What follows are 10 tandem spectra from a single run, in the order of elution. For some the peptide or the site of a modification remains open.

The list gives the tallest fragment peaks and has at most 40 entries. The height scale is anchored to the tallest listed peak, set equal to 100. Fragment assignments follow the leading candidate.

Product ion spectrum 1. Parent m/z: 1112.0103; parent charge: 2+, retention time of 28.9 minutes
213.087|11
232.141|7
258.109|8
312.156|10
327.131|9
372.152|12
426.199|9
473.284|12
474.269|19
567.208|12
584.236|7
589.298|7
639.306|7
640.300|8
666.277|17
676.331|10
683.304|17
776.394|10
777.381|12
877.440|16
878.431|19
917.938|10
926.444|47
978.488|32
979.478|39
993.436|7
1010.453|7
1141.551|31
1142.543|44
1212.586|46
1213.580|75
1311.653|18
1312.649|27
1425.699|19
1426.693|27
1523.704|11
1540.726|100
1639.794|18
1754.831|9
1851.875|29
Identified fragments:
232.141 y2 +GR
474.269 y4 +Q(deam)L
589.298 y5 +N(deam)
676.331 y6 +S
777.381 y7 +T
878.431 y8 +T
979.478 y9 +T
1142.543 y10 +Y
1213.580 y11 +A
1312.649 y12 +V
1426.693 y13 +N
1540.726 y14 +N
1639.794 y15 +V
1754.831 y16 +D
1851.875 y17 +P
926.444 y17²⁺
258.109 b3 +ADA
372.152 b4 +N
584.236 b6 +PD
683.304 b7 +V
1010.453 b10 +NNV
1523.704 y14-NH3
917.938 y17-NH3²⁺
567.208 b6-NH3
666.277 b7-NH3
993.436 b10-NH3
213.087 PD internal
312.156 PDV internal
327.131 NPD internal
426.199 NPDV internal
First choice: ADANPDVNNVAYTTTSN(deam)Q(deam)LGR
Posterior probability: 99%
Also possible: none
Elemental formula: C91H143N27O38; Bonds covered: 16 of 20; Neutral mass: 2222.006 Da

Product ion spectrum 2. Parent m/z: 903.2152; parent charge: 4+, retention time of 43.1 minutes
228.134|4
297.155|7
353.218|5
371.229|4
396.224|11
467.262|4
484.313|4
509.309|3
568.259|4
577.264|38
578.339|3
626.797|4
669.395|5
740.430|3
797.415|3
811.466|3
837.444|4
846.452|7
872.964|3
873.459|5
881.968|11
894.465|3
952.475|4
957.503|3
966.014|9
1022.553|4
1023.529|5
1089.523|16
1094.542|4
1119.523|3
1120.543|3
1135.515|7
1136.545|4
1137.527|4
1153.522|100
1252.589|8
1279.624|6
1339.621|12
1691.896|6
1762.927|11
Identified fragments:
1153.522 y10
577.264 y10²⁺
1252.589 y11 +V
626.797 y11²⁺
1339.621 y12 +S
371.229 b4
484.313 b5 +L
669.395 b7 +NA
740.430 b8 +A
811.466 b9 +A
1691.896 b18
846.452 b18²⁺
1762.927 b19 +A
881.968 b19²⁺
966.014 b21²⁺ +PA
1022.553 b22²⁺ +L
1089.523 y10-CH4SO
1135.515 y10-H2O
568.259 y10-H2O²⁺
353.218 b4-H2O
837.444 b18-H2O²⁺
872.964 b19-H2O²⁺
873.459 b19-NH3²⁺
957.503 b21-NH3²⁺
228.134 LN internal
396.224 PALN internal
509.309 PALNL internal
First choice: AVSLLNAAAGNGIAHTMVAPALNLSVPM(ox)W(diox)GLSGTEK
Posterior probability: 35%
Also possible: none
Neutral mass: 3608.832 Da

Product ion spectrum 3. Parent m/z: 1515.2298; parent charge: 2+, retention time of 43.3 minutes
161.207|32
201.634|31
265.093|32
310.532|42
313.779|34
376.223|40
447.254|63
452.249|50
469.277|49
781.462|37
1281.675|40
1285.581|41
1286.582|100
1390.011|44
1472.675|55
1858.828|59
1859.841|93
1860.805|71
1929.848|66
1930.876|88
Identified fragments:
376.223 y4
447.254 y5 +A
1286.582 y12
1472.675 y14 +SV
1858.828 y18
1929.848 y19 +A
469.277 b5
452.249 b5-NH3
1859.841 y18 M+1
First choice: GLALNLNLQYANGNTSVTQ(deam)EMDAYASAAK
Posterior probability: 45%
Also possible: GLALNLNLQYAN(deam)GNTSVTQEMDAYASAAK - 25%; GLALNLNLQYANGN(deam)TSVTQEMDAYASAAK - 5%
These differ only in where the modification sits.
Neutral mass: 3028.445 Da

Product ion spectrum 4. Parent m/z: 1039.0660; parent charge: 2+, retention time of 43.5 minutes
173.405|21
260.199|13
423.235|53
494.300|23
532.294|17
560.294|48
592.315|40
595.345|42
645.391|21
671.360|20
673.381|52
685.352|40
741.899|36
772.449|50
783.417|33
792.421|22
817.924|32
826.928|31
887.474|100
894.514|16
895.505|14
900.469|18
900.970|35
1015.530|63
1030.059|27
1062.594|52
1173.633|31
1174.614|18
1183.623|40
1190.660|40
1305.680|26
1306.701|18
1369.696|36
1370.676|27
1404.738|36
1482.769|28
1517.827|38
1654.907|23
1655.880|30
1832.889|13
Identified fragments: none
First choice: unidentified
Neutral mass: 2076.117 Da

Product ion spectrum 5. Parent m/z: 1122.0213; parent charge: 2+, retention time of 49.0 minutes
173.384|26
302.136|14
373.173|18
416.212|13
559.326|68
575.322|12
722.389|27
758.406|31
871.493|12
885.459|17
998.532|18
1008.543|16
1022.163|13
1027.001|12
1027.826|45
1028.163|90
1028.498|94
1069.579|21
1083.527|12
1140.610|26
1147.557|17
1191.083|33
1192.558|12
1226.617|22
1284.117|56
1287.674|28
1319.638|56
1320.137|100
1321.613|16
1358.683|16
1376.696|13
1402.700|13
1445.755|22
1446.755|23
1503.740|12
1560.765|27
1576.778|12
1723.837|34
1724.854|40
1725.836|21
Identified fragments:
559.326 y4
722.389 y5 +Y
885.459 y6 +Y
998.532 y7 +L
1069.579 y8 +A
1140.610 y9 +A
1287.674 y10 +F
1445.755 y12 +SA
1560.765 y13 +D
1723.837 y14 +Y
302.136 b3 +SDV
373.173 b4 +A
1446.755 y12 M+1
1724.854 y14 M+1
First choice: SDVAM(ox)YDSAFAALYYPW(ox)IK
Posterior probability: 65%
Also possible: SDVAM(ox)YDSAFAALYYP(ox)WIK - 10%
These differ only in where the modification sits.
Neutral mass: 2242.028 Da

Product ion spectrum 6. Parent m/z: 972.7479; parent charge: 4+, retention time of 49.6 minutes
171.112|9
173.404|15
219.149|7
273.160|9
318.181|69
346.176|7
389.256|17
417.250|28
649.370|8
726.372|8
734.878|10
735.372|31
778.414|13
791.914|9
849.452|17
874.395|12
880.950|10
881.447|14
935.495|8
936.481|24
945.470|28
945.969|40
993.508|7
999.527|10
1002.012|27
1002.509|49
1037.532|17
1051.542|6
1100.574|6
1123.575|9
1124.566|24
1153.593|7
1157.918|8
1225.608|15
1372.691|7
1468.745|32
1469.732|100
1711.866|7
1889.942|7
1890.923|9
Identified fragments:
649.370 y5
778.414 y6 +E
849.452 y7 +A
936.481 y8 +S
1037.532 y9 +T
1124.566 y10 +S
1225.608 y11 +T
1372.691 y12 +F
1469.732 y13 +P
735.372 y13²⁺
791.914 y14²⁺ +L
1711.866 y15 +E
1157.918 y32³⁺
171.112 b2 +AV
318.181 b3 +F
417.250 b4 +V
1153.593 b22²⁺
726.372 y13-H2O²⁺
389.256 a4
346.176 PFT internal
First choice: AVFVPNASYSGPVKPSLSQ(deam)FVELPFTSTSAEFN(deam)VLR
Posterior probability: 40%
Also possible: AVFVPN(deam)ASYSGPVKPSLSQFVELPFTSTSAEFN(deam)VLR - 35%
These differ only in where the modification sits.
Neutral mass: 3886.962 Da

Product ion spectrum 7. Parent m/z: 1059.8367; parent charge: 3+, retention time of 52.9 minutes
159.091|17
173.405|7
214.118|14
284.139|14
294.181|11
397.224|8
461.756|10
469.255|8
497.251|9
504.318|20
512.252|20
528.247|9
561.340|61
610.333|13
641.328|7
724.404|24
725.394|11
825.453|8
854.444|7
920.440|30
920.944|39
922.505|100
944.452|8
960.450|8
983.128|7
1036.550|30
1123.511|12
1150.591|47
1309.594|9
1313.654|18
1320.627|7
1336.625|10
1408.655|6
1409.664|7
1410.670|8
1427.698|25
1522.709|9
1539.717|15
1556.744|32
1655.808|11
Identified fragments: none
First choice: unknown
Neutral mass: 3176.488 Da

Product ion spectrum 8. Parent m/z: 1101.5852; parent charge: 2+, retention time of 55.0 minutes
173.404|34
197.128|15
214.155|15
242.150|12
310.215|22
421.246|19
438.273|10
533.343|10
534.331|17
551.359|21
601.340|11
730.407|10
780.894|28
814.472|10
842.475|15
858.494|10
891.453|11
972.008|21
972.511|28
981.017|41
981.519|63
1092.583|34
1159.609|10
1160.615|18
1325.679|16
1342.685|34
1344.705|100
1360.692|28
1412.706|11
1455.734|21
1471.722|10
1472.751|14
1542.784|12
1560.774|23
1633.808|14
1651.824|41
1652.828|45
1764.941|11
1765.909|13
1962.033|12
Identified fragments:
1160.615 y11
1360.692 y13 +P(ox)S
1651.824 y15 +YQ
981.017 y18²⁺ +PVI
242.150 b2 +QL
438.273 b4 +PV
551.359 b5 +I
842.475 b7 +YQ
1455.734 b13
1342.685 y13-H2O
1471.722 y14-NH3
1633.808 y15-H2O
972.008 y18-H2O²⁺
972.511 y18-NH3²⁺
421.246 b4-NH3
533.343 b5-H2O
534.331 b5-NH3
214.155 a2
1092.583 prec-H2O²⁺
197.128 PV internal
310.215 LPV internal
601.340 PVIYQ internal
981.519 y18²⁺ M+1
1652.828 y15 M+1
First choice: QLPVIYQP(ox)SPDNSISLISSK
Posterior probability: 35%
Also possible: none
Neutral mass: 2201.156 Da

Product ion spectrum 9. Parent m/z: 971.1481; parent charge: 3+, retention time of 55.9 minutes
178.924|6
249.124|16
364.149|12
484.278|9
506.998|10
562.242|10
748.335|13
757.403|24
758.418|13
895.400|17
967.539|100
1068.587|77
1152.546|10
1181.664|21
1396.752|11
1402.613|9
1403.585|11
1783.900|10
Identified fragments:
757.403 y6
967.539 y8 +PL
484.278 y8²⁺
1068.587 y9 +T
1181.664 y10 +I
1396.752 y12 +SQ
364.149 b3 +(+26)-SYS
562.242 b5 +PT
748.335 b6 +W
895.400 b7 +F
1402.613 b11
249.124 a2
First choice: (+26)-SYSPTWFTYNELSQITPLPIAWDR
Posterior probability: 40%
Also possible: none
Neutral mass: 2910.422 Da

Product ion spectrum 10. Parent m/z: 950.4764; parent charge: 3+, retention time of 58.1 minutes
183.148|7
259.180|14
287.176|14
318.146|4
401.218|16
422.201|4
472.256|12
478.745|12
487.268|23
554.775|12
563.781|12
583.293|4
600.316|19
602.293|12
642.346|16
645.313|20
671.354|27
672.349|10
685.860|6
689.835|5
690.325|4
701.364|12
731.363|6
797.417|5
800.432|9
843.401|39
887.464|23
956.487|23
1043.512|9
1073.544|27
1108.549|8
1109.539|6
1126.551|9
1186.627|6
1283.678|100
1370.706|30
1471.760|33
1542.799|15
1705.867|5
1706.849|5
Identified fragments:
487.268 y4
602.293 y5 +D
701.364 y6 +V
800.432 y7 +V
887.464 y8 +S
1073.544 y9 +W
1186.627 y10 +I
1283.678 y11 +P
642.346 y11²⁺
1370.706 y12 +S
685.860 y12²⁺
1471.760 y13 +T
1542.799 y14 +A
1705.867 y15 +Y
287.176 b2 +(+26)-FL
401.218 b3 +N
472.256 b4 +A
600.316 b5 +Q
671.354 b6 +A
843.401 b8 +GD
956.487 b9 +L
1043.512 b10 +S
583.293 b5-NH3
1126.551 b11-H2O
259.180 a2
First choice: (+26)-FLNAQAGDLSTYATSPIWSVVDGPWK
Posterior probability: 90%
Also possible: none
Bonds covered: 20 of 25; Neutral mass: 2848.407 Da

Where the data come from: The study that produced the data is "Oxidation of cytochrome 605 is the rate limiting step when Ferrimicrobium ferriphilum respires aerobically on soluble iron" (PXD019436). Species of origin: Ferrimicrobium acidiphilum DSM 19497. Sample conditions: strain: DSM 19497; material: cells. Enzyme used for proteolysis: trypsin. Instrument = Orbitrap Fusion; fragmentation = HCD.